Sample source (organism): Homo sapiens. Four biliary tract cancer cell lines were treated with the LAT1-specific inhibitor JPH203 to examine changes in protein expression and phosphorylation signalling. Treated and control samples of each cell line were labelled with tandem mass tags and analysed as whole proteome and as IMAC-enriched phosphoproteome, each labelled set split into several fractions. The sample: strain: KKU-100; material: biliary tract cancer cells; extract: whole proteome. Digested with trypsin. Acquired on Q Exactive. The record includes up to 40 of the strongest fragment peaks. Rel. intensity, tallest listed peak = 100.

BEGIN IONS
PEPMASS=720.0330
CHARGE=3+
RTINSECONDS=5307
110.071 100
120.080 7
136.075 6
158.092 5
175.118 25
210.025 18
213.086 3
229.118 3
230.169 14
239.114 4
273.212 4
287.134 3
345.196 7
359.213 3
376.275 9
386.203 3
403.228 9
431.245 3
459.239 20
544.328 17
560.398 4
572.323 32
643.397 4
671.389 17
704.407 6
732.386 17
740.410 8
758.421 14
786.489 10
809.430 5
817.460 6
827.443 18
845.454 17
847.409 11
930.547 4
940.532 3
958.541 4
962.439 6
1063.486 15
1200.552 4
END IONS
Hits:
1. [TMT6plex]-DNLVSSIHTDDSLEVER (99%)
PTMs: a TMT 6/10/11-plex tag on the N-terminus
Calculated monoisotopic mass: 2157.0752 Da
Mass error: +0.9 ppm
Matched intensity: 84%
From protein: Zinc finger MYM-type protein 4 (ZMYM4, Q5VZL5)
Position in protein: 99-115
Neutral mass: 2157.077 Da
What each peak is: 110.071 is imm. H, 158.092 is y1-NH3, 175.118 is y1, 229.118 is EV internal, 230.169 is intact tag, 239.114 is HT internal, 287.134 is y2-NH3, 345.196 is b1, 386.203 is y3-NH3, 403.228 is y3, 431.245 is a2, 459.239 is b2, 544.328 is a3, 572.323 is b3, 643.397 is a4, 671.389 is b4, 732.386 is y6, 740.410 is b5-H2O, 758.421 is b5, 817.460 is a6, 827.443 is b6-H2O, 845.454 is b6, 847.409 is y7, 930.547 is a7, 940.532 is b7-H2O, 958.541 is b7, 962.439 is y8, 1063.486 is y9, 1200.552 is y10